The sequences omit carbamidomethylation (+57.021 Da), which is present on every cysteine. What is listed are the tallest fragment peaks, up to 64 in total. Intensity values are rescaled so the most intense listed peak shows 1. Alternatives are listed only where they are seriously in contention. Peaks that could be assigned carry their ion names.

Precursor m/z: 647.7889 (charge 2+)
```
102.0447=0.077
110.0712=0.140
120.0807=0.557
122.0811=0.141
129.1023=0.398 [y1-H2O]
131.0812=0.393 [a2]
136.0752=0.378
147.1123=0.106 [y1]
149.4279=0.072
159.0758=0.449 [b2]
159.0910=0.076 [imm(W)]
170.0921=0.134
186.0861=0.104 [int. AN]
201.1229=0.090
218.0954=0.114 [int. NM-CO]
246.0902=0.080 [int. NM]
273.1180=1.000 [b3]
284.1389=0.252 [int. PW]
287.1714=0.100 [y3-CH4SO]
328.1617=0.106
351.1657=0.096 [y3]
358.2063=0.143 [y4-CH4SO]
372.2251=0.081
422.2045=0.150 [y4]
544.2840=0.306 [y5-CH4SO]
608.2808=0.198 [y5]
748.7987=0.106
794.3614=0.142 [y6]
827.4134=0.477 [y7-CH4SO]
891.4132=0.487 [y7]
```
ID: SANMPWWAGM(+15.99)K (confidence 99%)
Calculated monoisotopic mass: 1293.5634 Da
Error: -0.2 ppm
Matched intensity: 73%
Neutral mass: 1293.563 Da
Stretches of unproven order: S1-A2, G9-M10

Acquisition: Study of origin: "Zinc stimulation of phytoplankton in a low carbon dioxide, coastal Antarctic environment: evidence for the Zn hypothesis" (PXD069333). Shipboard incubation experiments with natural coastal Antarctic phytoplankton communities tested whether zinc, iron and vitamin B12 limit growth. Seawater was amended with iron, zinc, B12, combinations, or the iron chelator desferrioxamine B, and the biomass was analysed by metaproteomics to detect zinc and iron stress proteins. The sample: organism: marine phytoplankton community (marine metagenome); material: seawater particulate biomass on GFF filter; setting: coastal Antarctic surface ocean, shipboard incubation; treatment: iron + zinc. The proteins underwent trypsin digestion. Run on Orbitrap Fusion.